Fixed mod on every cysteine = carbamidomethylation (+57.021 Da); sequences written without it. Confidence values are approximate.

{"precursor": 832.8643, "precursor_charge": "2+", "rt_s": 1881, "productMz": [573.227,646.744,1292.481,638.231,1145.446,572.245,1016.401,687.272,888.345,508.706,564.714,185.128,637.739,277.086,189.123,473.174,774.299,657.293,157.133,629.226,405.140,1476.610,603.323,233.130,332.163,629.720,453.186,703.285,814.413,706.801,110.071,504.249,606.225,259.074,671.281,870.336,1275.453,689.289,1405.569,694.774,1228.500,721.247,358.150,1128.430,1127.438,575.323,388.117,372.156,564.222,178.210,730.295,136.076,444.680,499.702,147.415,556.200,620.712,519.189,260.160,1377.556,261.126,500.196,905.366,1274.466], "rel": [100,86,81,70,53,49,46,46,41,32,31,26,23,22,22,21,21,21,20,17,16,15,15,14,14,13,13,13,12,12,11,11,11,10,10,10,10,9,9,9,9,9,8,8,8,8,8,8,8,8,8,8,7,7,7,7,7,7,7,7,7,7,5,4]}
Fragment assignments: H immonium = 110.071; Y immonium = 136.076; internal IA-28 = 157.133; internal IA = 185.128; y2 = 189.123; internal M[Oxidation]I-28 = 233.130; internal EM[Oxidation]-18 = 259.074; y3 = 260.160; internal M[Oxidation]I = 261.126; internal EM[Oxidation] = 277.086; internal M[Oxidation]IA = 332.163; b3 = 358.150; internal NQE = 372.156; internal QEM[Oxidation] = 405.140; b8^2 = 444.680; b4 = 473.174; b9-18^2 = 499.702; b9-17^2 = 500.196; b9^2 = 508.706; internal NQEM[Oxidation] = 519.189; b10-18^2 = 564.222; b10-17^2 = 564.714; b5 = 572.245; b10^2 = 573.227; b11-18^2 = 637.739; b11-17^2 = 638.231; b11^2 = 646.744; b6 = 687.272; b12-17^2 = 694.774; b12^2 = 703.285; b13-17^2 = 730.295; b7 = 774.299; b8-18 = 870.336; b8 = 888.345; b9 = 1016.401; b10-18 = 1127.438; b10-18 13C = 1128.430; b10 = 1145.446; b11-18 = 1274.466; b11-17 = 1275.453; b11 = 1292.481; a12 = 1377.556; b12 = 1405.569; b13 = 1476.610
Plausible peptides:
1. HGYDVDSNQEM[Oxidation]IALG	0.99
Modified residues: oxidation on M11
Formula: C69H105N19O27S
Calculated monoisotopic mass: 1663.7148 Da
Error: -0.5 ppm
Intensity explained: 83%
Cleavages seen: 11 of 14
Neutral mass: 1663.714 Da
Specificity: one end was not made by the enzyme
Order taken from the database: H1-Y3, L14-G15

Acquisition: The sample: run type: standard; material: synthetic tryptic peptide pool. Instrument used: Orbitrap Fusion ETD. Fragmentation used: HCD. Material: synthetic peptides.